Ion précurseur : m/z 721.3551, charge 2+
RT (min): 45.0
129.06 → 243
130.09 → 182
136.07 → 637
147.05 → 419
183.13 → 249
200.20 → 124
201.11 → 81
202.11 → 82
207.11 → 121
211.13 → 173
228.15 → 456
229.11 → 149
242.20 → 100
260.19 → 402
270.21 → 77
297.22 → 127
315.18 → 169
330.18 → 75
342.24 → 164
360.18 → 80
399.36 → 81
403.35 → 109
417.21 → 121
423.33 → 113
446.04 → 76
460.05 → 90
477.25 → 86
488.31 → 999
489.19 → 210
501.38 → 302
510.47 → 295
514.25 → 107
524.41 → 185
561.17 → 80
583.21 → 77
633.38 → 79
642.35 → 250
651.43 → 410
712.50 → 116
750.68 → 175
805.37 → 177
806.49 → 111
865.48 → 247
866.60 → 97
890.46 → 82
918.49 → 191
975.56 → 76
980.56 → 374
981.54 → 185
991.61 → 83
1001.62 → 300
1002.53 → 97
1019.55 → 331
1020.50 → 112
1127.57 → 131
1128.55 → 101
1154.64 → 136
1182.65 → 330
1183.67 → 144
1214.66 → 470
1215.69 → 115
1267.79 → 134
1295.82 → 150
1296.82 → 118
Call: LNSFDDVYPMLK
Certainty: secure
Cleavages seen: 8 of 11
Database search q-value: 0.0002
Source protein: Extracellular solute-binding protein family 1 (Ccel_2458, B8I622)
Taxon: Ruminiclostridium cellulolyticum
Observed mass: 1440.696 Da
Annotation: {"129.06": "y1-18", "136.07": "imm Y", "147.05": "y1", "200.20": "a2", "211.13": "b2-17", "228.15": "b2", "242.20": "y2-18", "260.19": "y2", "297.22": "b3-18", "315.18": "b3", "488.31": "y4", "489.19": "y4 isotope", "633.38": "y5-18", "651.43": "y5", "712.50": "precursor-18^2+", "865.48": "y7", "866.60": "y7 isotope", "980.56": "y8", "981.54": "y8 isotope", "1127.57": "y9", "1128.55": "y9 isotope", "1182.65": "b10", "1183.67": "b10 isotope", "1214.66": "y10", "1215.69": "y10 isotope"}

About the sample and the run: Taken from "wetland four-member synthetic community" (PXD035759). Conditions of this sample: organism: Ruminiclostridium cellulolyticum + Desulfovibrio vulgaris + Methanospirillum hungatei + Methanosaeta concilii; strain: H10 + Hildenborough + JF-1 + GP6; material: cells (quad-culture cell pellet); medium: modified VM medium with 10 g/L cellulose. Protease: trypsin. For these measurements the instrument was LTQ Orbitrap Elite and fragmentation was done by HCD. Fragment m/z values are accurate only to about 0.5.